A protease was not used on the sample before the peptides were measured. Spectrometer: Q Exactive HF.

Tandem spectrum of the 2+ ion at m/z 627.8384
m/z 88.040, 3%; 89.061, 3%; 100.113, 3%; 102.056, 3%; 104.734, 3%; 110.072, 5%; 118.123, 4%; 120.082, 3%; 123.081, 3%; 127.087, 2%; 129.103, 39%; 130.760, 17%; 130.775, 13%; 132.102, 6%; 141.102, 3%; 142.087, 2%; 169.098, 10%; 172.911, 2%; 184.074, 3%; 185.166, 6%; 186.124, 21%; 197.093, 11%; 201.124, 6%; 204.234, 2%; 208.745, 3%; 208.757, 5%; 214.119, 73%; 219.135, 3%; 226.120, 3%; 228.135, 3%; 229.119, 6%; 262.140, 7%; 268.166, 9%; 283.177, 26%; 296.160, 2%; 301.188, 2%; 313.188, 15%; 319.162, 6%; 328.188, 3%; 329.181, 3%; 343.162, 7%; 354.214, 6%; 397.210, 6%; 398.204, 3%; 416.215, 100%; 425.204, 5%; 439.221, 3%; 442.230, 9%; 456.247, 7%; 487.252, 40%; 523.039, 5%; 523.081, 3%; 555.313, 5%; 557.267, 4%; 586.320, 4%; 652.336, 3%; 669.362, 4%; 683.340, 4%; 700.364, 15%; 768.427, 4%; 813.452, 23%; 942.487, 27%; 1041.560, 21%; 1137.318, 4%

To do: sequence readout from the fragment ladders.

The precursor, m/z 627.8384 with charge state 2+, has neutral mass 1253.662 Da.

y ladder, read from the C-terminal end, beginning with water plus a proton (19.018):
y2 262.140: +243.122 = maybe D + K, or R + S; order not shown
y3 319.162: +57.022 = G
y4 416.215: +97.053 = P
y5 487.252: +71.037 = A
y6 586.320: +99.068 = V
y7 700.364: +114.044 = N
y8 813.452: +113.088 = L/I
y9 942.487: +129.035 = E
y10 1041.560: +99.073 = V
Gap from the last y ion to MH+: 213.11 = maybe G + R, or N + V; order not shown

Take a proton (1.007) as the start and read the b series from the N-terminus:
b2 214.119: +213.112 = maybe G + R, or N + V; order not shown
b3 313.188: +99.069 = V
b4 442.230: +129.042 = E
b5 555.313: +113.083 = L/I
b6 669.362: +114.049 = N
b7 768.427: +99.065 = V

That gives [213.112]VELNVAPG[243.122]; these steps do not settle the rest. I and L are not distinguished.

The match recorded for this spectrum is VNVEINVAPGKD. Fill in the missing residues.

VN weighs 213.111, for the gap of 213.112.
KD weighs 243.122, for the gap of 243.122.
Its calculated mass is 1253.662 Da, and the precursor gives 1253.662.

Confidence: 99%
Marked peaks: 88.040 imm D, 102.056 imm E, 141.102 internal AP-CO, 169.098 internal AP, 186.124 a2, 197.093 b2-NH3, 201.124 internal VE-CO, 214.119 b2, 226.120 internal APG, 228.135 internal IN, 229.119 internal VE, 262.140 y2, 268.166 internal VAP, 283.177 internal PGK, 296.160 b3-NH3, 313.188 b3, 319.162 y3, 343.162 internal NVE, 354.214 internal APGK, 398.204 y4-H2O, 416.215 y4, 425.204 b4-NH3, 442.230 b4, 456.247 internal NVEI, 487.252 y5, 555.313 b5, 586.320 y6, 652.336 b6-NH3, 669.362 b6, 683.340 y7-NH3, 700.364 y7, 768.427 b7, 813.452 y8, 942.487 y9, 1041.560 y10